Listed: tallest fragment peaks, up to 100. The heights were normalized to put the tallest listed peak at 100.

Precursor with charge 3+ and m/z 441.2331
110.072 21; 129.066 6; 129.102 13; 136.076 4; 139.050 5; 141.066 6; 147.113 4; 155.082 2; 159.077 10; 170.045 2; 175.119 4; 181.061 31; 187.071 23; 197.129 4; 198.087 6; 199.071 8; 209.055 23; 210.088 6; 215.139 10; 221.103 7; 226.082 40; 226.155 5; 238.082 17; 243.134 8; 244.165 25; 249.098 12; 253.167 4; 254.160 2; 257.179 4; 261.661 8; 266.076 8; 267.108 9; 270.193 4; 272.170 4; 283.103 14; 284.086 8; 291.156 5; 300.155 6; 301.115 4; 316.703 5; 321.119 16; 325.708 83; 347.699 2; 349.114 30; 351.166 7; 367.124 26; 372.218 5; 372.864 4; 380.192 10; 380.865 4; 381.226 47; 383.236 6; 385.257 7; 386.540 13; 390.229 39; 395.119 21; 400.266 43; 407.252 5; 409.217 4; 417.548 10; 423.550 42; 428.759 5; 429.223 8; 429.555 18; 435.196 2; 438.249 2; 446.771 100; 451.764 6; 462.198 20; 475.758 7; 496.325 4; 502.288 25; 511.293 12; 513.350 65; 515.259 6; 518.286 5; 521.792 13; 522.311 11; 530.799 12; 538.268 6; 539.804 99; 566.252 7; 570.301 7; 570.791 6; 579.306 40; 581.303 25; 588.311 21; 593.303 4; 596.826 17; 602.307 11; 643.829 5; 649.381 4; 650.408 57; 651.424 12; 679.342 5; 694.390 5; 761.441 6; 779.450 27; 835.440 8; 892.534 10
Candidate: ENGELEHIRPK
ID confidence: 0.99
Modified residues: none; Precursor mass error: -0.9 ppm; Explained intensity: 60%; Bond coverage: 10 of 10; Protein match: Platelet-activating factor acetylhydrolase IB subunit alpha1 (PAFAH1B3, Q15102); Location: 85-95; Organism: Homo sapiens; Measured neutral mass: 1320.677 Da; Order taken from the database: none
Interpreted peaks:
| m/z | ion |
|---|---|
| 110.07 | imm(H) |
| 129.10 | y1-H2O |
| 147.11 | y1 |
| 159.08 | int. GE-CO |
| 187.07 | int. GE |
| 215.14 | int. EL-CO |
| 226.08 | b2-H2O |
| 226.16 | y2-H2O |
| 243.13 | int. EL |
| 244.17 | y2 |
| 249.10 | int. EH-H2O |
| 254.16 | int. RP |
| 257.18 | y4++ |
| 267.11 | int. EH |
| 270.19 | int. IR |
| 283.10 | b3-H2O |
| 284.09 | b3-NH3 |
| 300.16 | int. GEL |
| 301.12 | b3 |
| 325.71 | y5++ |
| 380.19 | int. LEH |
| 381.23 | y6-H2O++ |
| 383.24 | y3-NH3 |
| 390.23 | y6++ |
| 400.27 | y3 |
| 407.25 | int. HIR |
| 446.77 | y7++ |
| 496.33 | y4-NH3 |
| 502.29 | y8-H2O++ |
| 511.29 | y8++ |
| 513.35 | y4 |
| 530.80 | y9-H2O++ |
| 539.80 | y9++ |
| 588.31 | y10-NH3++ |
| 596.83 | y10++ |
| 650.41 | y5 |
| 761.44 | y6-H2O |
| 779.45 | y6 |
| 892.53 | y7 |

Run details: The material is from Homo sapiens. Ion dissociation was performed by HCD.